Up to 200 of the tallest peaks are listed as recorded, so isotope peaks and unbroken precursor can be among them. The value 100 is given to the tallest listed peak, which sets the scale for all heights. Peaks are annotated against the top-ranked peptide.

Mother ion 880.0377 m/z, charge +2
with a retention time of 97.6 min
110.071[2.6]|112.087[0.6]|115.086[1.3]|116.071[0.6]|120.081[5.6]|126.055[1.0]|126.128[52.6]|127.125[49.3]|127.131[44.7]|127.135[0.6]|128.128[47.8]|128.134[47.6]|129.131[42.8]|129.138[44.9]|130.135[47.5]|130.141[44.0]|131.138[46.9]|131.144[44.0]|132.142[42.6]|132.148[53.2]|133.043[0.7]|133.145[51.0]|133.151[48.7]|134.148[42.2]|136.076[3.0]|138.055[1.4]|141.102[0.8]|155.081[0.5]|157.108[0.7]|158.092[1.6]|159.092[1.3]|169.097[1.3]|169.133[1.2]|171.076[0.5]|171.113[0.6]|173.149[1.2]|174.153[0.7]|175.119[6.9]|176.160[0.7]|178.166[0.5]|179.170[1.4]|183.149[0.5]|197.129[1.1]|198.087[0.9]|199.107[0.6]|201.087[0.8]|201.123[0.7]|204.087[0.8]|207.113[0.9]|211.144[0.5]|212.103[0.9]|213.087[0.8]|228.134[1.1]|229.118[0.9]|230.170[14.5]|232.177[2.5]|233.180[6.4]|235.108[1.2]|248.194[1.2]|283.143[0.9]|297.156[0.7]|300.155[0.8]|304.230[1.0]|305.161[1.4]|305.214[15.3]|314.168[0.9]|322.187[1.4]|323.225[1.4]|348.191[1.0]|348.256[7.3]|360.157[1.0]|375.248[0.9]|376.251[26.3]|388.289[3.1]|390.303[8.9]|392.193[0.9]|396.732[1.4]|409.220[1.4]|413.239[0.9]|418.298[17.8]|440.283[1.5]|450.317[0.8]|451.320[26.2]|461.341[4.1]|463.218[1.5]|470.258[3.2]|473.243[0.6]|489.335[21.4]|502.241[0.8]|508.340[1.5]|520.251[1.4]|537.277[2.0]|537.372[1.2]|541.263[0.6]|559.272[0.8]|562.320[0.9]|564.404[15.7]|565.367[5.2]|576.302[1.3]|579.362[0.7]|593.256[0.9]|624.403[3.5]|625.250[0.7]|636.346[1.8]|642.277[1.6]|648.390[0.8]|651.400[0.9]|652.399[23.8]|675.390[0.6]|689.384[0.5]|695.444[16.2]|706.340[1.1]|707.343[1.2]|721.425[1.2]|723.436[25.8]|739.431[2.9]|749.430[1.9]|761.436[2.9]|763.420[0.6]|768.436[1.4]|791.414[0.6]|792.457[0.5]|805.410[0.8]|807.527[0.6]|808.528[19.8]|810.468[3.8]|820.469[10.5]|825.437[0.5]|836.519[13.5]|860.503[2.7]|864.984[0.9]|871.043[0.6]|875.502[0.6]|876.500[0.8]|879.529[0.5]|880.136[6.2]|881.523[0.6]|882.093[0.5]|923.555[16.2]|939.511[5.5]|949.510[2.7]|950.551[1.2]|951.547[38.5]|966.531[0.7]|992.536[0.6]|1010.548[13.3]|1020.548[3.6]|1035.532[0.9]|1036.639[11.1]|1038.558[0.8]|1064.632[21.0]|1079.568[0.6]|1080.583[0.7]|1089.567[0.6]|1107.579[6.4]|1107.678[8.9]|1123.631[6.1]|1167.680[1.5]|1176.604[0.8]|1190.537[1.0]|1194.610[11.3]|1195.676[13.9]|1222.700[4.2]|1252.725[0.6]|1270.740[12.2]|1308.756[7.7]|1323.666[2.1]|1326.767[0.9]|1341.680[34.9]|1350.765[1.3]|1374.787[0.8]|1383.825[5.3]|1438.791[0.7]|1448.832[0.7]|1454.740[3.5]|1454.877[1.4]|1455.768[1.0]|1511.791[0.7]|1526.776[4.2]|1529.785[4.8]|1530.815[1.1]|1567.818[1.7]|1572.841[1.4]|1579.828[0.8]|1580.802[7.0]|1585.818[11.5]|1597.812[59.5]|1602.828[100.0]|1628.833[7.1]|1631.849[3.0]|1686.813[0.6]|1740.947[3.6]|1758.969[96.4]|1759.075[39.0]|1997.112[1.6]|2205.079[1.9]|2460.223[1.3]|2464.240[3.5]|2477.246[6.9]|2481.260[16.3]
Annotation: 451.320 y1 +K[TMTpro], 564.404 y2 +L, 695.444 y3 +M, 808.528 y4 +L, 923.555 y5 +D, 1036.639 y6 +I, 1107.678 y7 +A, 1270.740 y8 +Y, 1383.825 y9 +I, 376.251 b1 +[TMTpro]-A, 489.335 b2 +I, 652.399 b3 +Y, 723.436 b4 +A, 836.519 b5 +I, 951.547 b6 +D, 1064.632 b7 +L, 1195.676 b8 +M, 1308.756 b9 +L, 1252.725 y8-H2O, 348.256 a1, 461.341 a2, 624.403 a3, 1167.680 a8, 1759.075 prec, 300.155 internal AID, 348.191 internal IYA, 360.157 internal DLM, 413.239 internal AIDL, 463.218 internal YAID, 473.243 internal IDLM, 136.076 imm(Y), 305.214 whole tag, 126.128 reporter, 127.125 reporter, 127.131 reporter, 127.135 reporter, 128.128 reporter, 128.134 reporter, 129.131 reporter, 129.138 reporter, 130.135 reporter, 130.141 reporter, 131.138 reporter, 131.144 reporter, 132.142 reporter, 132.148 reporter, 133.145 reporter, 133.151 reporter, 134.148 reporter
Potential peptides:
1. [TMTpro]-AIYAIDLMLK[TMTpro]: confident
Modified residues: a TMTpro tag on the N-terminus and a TMTpro tag on K10; Calculated mass: 1758.0611 Da; Mass error: -0.1 ppm; Explained intensity: 65%; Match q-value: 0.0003; Protein: Tubulin tyrosine ligase like 12 (Ttll12, D4A1Q9); Protein positions: 623-632; Order taken from the database: none

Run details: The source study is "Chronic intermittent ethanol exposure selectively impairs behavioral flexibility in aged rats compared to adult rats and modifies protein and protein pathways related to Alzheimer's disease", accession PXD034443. Taxonomy: Rattus norvegicus. Cleavage enzyme: trypsin. Instrument: Q Exactive HF.